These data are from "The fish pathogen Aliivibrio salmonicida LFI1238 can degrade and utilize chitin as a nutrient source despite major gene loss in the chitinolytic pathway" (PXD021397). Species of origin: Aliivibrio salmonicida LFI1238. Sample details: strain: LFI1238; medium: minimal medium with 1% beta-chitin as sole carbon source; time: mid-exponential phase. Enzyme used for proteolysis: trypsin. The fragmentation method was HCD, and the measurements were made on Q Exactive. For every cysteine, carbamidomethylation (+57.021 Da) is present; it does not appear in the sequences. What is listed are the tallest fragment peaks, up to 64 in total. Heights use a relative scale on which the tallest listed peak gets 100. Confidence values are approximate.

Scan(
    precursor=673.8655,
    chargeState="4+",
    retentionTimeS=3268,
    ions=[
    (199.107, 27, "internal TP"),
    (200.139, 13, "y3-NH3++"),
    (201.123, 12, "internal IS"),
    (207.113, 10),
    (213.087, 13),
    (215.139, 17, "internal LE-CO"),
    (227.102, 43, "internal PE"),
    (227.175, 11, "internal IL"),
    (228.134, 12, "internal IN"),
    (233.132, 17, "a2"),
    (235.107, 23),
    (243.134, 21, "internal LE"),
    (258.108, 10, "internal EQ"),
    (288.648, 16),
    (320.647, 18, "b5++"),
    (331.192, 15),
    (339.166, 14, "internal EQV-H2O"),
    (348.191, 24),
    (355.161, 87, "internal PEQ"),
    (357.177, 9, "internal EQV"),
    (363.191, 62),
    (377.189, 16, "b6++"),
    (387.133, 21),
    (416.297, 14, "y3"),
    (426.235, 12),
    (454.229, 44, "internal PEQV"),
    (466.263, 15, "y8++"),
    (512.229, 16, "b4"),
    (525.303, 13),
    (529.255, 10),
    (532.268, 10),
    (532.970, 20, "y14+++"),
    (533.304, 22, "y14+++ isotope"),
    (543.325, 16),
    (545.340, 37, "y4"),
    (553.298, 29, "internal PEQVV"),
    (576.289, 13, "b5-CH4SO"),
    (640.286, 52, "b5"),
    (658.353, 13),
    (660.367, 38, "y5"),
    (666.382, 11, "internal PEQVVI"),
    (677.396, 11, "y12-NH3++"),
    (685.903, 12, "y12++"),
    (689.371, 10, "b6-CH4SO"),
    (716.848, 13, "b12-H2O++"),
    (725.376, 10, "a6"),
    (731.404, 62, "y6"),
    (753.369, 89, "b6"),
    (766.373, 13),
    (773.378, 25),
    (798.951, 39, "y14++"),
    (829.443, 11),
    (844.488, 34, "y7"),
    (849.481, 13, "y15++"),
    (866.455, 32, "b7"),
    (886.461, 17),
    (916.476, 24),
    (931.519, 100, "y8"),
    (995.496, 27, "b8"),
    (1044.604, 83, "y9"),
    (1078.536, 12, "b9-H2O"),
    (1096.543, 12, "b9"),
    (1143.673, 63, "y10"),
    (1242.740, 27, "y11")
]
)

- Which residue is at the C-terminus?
  Arginine (R).

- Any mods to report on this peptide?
  Yes, this peptide carries oxidation on M1.

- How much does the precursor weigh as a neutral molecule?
  2691.433 Da, where the mass equals 4 times (m/z − 1.00728).

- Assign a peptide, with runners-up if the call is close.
  1. M(+15.99)INHQILETPEQVVISLADELKR, 0.99

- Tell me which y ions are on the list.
  y3, y4, y5, y6, y7, y8, y9, y10, y11, y12, y14 and y15.